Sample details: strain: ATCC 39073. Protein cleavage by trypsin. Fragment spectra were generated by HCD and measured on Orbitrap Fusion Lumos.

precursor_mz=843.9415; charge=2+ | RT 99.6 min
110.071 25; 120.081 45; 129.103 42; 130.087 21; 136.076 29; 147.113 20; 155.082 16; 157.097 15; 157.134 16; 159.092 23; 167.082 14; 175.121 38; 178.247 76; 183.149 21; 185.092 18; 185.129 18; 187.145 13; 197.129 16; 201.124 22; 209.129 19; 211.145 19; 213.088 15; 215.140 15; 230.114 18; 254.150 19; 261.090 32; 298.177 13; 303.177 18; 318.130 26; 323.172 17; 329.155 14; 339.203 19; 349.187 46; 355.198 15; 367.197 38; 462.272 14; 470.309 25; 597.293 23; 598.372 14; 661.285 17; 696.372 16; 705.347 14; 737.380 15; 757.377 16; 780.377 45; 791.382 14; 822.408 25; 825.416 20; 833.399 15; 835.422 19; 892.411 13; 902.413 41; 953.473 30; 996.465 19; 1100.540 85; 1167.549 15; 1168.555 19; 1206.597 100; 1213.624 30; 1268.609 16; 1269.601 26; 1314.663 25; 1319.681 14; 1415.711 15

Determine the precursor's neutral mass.
Neutral mass: 1685.868 Da; formula: (m/z − 1.00728) × 2.

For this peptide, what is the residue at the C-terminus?
Arginine (R)

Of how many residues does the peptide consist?
15 residues.

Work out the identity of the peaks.
y1 +R (175.121), y5 (597.293), y6 +V (696.372), y7 +E (825.416), y8 +Q (953.473), y9 +F (1100.540), y10 +I (1213.624), y11 +T (1314.663), y12 +T (1415.711), b3-H2O (254.150), b4-H2O (355.198), parent-NH3(2+) (835.422), F immonium (120.081), Y immonium (136.076)

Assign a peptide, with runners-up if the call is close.
  GTITTIFQEVGYTTR - 99%

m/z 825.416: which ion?
The ion y7 accounts for m/z 825.416: the last 7 residues (EVGYTTR), charge 1+.

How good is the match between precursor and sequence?
The expected m/z is 843.9385, making the error +3.6 ppm.